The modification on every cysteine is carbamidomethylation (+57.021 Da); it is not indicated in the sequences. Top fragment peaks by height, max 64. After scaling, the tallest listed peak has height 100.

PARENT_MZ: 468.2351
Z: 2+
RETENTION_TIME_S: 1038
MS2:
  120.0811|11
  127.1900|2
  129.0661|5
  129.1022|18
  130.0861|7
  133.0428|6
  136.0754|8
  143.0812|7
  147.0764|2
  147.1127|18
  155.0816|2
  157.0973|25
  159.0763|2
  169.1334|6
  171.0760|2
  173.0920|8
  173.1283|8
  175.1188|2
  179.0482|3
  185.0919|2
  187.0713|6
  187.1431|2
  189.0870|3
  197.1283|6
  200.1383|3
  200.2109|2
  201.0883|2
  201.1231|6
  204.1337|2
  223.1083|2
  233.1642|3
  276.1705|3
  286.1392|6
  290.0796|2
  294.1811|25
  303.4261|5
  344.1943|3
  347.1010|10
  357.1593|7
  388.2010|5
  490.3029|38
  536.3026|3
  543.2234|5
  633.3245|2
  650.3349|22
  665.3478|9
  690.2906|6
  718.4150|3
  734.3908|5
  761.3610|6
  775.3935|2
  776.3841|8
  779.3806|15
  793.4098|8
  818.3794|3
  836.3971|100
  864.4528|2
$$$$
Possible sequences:
  VGECPVFK: secure
Modified residues: only the fixed ones; Error: -2.8 ppm; Matched intensity: 73%; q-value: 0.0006; Organism: Stylophora pistillata; Observed mass: 934.456 Da; Order taken from the database: none
Ion assignments:
- 120.0811: immonium F
- 129.1022: a2
- 130.0861: y1-NH3
- 133.0428: immonium C(cam)
- 147.1127: y1
- 157.0973: b2
- 159.0763: int GE-CO
- 169.1334: int PV-CO
- 187.0713: int GE
- 197.1283: int PV
- 276.1705: y2-H2O
- 286.1392: b3
- 290.0796: int EC
- 294.1811: y2
- 344.1943: int PVF
- 347.1010: int GEC
- 357.1593: int CPV
- 490.3029: y4
- 543.2234: b5
- 650.3349: y5
- 761.3610: y6-H2O
- 779.3806: y6
- 818.3794: y7-H2O
- 836.3971: y7

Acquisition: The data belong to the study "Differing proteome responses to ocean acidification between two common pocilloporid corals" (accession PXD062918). The sample originates from Stylophora pistillata. Sample conditions: material: whole body tissue; treatment: seawater pCO2 ~480 ppm (control); time: 62 days; medium: seawater at 28 C; method: Q Exactive HF, label-free. The protease used was trypsin. Dissociation method: HCD.